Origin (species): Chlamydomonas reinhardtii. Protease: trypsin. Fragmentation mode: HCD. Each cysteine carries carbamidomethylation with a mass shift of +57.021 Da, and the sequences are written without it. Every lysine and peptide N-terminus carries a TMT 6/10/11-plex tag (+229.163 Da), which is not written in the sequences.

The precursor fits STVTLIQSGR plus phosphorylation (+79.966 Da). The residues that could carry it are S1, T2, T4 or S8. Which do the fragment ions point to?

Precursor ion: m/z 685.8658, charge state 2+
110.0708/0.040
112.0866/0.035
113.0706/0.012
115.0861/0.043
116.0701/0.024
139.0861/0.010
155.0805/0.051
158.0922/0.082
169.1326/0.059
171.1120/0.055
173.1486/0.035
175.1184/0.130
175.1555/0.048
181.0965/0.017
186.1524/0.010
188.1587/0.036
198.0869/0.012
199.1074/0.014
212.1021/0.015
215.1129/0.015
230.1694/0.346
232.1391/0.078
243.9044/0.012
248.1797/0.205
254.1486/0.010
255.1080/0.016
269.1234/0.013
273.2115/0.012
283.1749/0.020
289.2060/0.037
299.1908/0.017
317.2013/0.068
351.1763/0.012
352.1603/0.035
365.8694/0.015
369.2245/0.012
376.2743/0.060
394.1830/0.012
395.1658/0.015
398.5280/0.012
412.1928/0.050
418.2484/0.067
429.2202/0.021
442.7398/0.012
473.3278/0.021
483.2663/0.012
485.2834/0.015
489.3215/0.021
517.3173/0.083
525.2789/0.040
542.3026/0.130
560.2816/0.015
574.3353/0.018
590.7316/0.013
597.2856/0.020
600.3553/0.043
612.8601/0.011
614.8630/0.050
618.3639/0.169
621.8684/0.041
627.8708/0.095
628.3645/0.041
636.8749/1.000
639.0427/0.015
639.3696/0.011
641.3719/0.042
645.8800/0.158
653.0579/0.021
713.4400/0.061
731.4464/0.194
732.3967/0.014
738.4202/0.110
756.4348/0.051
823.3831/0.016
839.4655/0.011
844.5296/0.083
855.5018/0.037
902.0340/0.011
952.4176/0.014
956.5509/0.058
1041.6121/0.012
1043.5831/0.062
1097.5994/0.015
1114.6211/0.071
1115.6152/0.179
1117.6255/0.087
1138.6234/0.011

The site of modification is S8; the peptide is STVTLIQS[Phospho]GR. b4+ at 618.3639, b5+ at 731.4464 and b6+ at 844.5296 can be matched with the modification on S8, but not with it on T4. Checked against b4+ at 618.3639, b5+ at 731.4464 and b6+ at 844.5296: S8 fits, no fit for T2. A modification at S8 accounts for b4+ at 618.3639, b5+ at 731.4464 and b6+ at 844.5296, whereas one at S1 does not.

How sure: 99%
Fragment matches: 636.87 p-H3PO4++; 230.17 whole tag; 731.45 b5+; 618.36 b4+; 175.12 y1+; 542.30 y5-H3PO4+; 844.53 b6+; 517.32 b3+; 158.09 y1-NH3+; 232.14 y2+; 317.20 b1+; 418.25 b2+; 713.44 b5-H2O+; 956.55 y9-H3PO4+; 756.43 y7-H3PO4+; 600.36 b4-H2O+; 289.21 a1+; 855.50 y8-H3PO4+; 112.09 imm(R-NH3); 489.32 a3+; 429.22 y4-H3PO4+; 215.11 y2-NH3+; 1041.61 b8-H3PO4+